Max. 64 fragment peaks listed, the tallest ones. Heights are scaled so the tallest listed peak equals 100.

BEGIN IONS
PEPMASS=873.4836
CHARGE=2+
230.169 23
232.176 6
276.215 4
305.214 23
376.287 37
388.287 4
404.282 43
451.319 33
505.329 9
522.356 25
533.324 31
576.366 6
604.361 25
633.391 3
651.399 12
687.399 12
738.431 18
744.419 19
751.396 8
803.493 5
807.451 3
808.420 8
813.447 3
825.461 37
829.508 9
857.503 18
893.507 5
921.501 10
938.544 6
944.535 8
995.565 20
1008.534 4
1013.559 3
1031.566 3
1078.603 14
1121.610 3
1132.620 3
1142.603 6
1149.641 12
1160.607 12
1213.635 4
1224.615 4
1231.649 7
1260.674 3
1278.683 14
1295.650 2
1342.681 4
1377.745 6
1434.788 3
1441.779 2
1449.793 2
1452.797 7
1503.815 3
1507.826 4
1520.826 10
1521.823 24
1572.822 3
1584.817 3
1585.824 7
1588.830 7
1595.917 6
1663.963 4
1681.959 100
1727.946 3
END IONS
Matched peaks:
* 451.319 = y1
* 522.356 = y2
* 651.399 = y3
* 738.431 = y4
* 825.461 = y5
* 938.544 = y6
* 995.565 = y7
* 1142.603 = y8
* 1213.635 = y9
* 1342.681 = y10
* 404.282 = b1
* 533.324 = b2
* 604.361 = b3
* 751.396 = b4
* 808.420 = b5
* 921.501 = b6
* 1008.534 = b7
* 1224.615 = b9
* 1295.650 = b10
* 633.391 = y3-18
* 807.451 = y5-18
* 1078.603 = y8-64
* 1149.641 = y9-64
* 1278.683 = y10-64
* 687.399 = b4-64
* 744.419 = b5-64
* 857.503 = b6-64
* 944.535 = b7-64
* 1031.566 = b8-64
* 1160.607 = b9-64
* 1231.649 = b10-64
* 376.287 = a1
* 505.329 = a2
* 576.366 = a3
* 893.507 = a6
* 305.214 = tag ion
Peptide call: (+304.21)-VEAM(+15.99)GISSEAK(+304.21)
Estimated probability: 99%
Alternative assignments: n/a
Mods: a TMTpro tag on the N-terminus, oxidation on M4 and a TMTpro tag on K11
Chemical formula: C62[13C]14H130N14[15N]4O25S
Calculated monoisotopic mass: 1744.9526 Da
Precursor error: +0.0 ppm
Bond coverage: 10 of 10
Protein: Titin (Ttn, A2ASS6)
Neutral mass: 1744.953 Da

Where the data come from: Origin (species): Mus musculus. Sample details: strain: C57BL/6J; genotype: wild type; mixed in run: ages 6, 15, 24 and 30 months. Enzymatic digestion was performed using trypsin. Instrument used: Orbitrap Fusion Lumos.